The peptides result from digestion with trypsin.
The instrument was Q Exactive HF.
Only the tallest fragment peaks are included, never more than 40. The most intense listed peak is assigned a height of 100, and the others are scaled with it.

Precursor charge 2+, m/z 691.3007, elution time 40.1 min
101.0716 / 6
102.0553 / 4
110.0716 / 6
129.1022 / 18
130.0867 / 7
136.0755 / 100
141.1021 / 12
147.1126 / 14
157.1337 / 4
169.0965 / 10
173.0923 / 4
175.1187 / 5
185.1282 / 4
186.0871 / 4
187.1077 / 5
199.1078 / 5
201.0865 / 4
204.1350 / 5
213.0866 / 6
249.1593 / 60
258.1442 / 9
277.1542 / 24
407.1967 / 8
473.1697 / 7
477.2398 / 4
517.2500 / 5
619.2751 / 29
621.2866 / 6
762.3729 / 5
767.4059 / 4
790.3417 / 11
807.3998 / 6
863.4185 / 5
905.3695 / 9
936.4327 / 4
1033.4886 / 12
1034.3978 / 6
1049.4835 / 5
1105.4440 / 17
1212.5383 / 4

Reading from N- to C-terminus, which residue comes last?
Lysine, i.e. K.

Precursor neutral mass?
1380.587 Da = 2 × (m/z − 1.00728).

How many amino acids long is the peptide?
It has 12 residues.

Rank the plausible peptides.
YLAEDGNPDMEK - very high

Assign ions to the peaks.
imm. E at 102.0553, y_1-18 at 129.1022, y_1-17 at 130.0867, imm. Y at 136.0755, y_1 at 147.1126, internal-LA-28 at 157.1337, internal-AE-28 at 173.0923, internal-LA at 185.1282, internal-AE at 201.0865, internal-PD at 213.0866, a_2 at 249.1593, y_2-18 at 258.1442, b_2 at 277.1542, y_3 at 407.1967, internal-PDME at 473.1697, b_4 at 477.2398, y_5 at 619.2751, y_7 at 790.3417, y_8 at 905.3695, y_9 at 1034.3978, y_10 at 1105.4440

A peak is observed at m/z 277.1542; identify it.
m/z 277.1542 is identified as b_2, representing the first 2 residues (YL), charge 1+.